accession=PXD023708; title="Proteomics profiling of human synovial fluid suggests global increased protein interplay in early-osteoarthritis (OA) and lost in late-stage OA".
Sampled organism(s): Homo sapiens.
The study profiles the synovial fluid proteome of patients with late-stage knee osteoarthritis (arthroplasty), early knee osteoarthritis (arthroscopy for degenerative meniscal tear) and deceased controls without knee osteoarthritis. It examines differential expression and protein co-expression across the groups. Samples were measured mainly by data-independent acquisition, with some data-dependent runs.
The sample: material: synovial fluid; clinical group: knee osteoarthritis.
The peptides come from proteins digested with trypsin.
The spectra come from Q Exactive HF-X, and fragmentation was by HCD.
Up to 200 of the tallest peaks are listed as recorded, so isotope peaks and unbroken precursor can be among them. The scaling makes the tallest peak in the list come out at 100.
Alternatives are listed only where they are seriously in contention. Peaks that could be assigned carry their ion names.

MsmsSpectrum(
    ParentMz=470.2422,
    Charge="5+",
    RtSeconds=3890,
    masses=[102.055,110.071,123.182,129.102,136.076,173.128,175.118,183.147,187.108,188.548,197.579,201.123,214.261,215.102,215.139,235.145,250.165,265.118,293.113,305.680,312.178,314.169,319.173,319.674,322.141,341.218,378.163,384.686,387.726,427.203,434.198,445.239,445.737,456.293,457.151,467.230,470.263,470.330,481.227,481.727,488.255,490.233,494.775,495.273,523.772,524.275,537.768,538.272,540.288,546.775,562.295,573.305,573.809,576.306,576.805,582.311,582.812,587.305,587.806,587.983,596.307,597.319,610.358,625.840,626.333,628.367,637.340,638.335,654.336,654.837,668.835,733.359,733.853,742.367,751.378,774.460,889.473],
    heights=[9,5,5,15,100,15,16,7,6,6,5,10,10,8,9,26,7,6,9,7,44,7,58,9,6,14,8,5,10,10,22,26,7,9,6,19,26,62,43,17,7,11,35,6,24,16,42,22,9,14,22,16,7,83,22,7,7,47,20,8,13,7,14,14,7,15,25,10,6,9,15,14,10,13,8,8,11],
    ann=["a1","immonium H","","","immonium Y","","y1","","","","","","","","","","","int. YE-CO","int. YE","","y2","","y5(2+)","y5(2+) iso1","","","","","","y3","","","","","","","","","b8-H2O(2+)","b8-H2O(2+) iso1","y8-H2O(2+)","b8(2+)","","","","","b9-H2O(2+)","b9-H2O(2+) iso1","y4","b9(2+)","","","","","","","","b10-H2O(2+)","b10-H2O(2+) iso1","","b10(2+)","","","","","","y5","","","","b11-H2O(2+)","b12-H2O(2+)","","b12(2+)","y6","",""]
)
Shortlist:
1. EGAIH[Carbamidomethyl]REELVYELNPLDHR: toss-up, 45%
2. EGAIHREE[Carbamidomethyl]LVYELNPLDHR: long shot, 5%
3. E[Carbamidomethyl]GAIHREELVYELNPLDHR: long shot, 5%
4. [Carbamidomethyl]-EGAIHREELVYELNPLDHR: long shot, 5%
5. something unlisted: toss-up, 40%
Precursor neutral mass: 2346.175 Da